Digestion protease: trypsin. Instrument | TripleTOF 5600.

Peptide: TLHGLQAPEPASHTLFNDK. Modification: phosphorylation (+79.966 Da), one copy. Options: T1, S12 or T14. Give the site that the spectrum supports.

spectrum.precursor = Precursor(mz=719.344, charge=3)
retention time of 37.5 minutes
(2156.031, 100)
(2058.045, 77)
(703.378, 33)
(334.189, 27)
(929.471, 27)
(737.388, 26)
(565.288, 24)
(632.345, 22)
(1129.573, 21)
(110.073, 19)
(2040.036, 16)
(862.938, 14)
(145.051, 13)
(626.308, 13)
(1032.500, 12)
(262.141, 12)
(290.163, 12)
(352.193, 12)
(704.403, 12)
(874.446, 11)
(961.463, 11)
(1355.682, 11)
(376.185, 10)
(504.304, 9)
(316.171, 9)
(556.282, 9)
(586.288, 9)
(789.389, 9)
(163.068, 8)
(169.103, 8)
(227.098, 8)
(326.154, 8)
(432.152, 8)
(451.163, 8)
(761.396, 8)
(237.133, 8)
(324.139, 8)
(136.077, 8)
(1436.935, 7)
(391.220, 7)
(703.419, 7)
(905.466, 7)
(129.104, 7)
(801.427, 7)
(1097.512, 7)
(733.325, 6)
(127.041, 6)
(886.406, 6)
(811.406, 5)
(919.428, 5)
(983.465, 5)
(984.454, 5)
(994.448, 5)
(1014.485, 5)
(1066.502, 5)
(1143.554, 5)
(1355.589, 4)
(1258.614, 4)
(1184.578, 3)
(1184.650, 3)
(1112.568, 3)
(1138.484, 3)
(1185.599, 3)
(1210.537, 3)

Answer: T1 (T[+79.9663]LHGLQAPEPASHTLFNDK). y10++ at 565.288, y16++ at 862.938 and y10 at 1129.573 can be matched with the modification on T1, but not with it on S12. The ion evidence from y10++ at 565.288, y6 at 737.388 and y10 at 1129.573 matches a modified T1 and not a modification on T14.

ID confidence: 0.99
Assignments: 262.141 is y2; 376.185 is y3; 737.388 is y6; 874.446 is y7; 1129.573 is y10; 565.288 is y10++; 1258.614 is y11; 862.938 is y16++; 129.104 is y1-H2O; 556.282 is y10-H2O++; 334.189 is b3-H3PO4; 2156.031 is parent; 110.073 is immonium H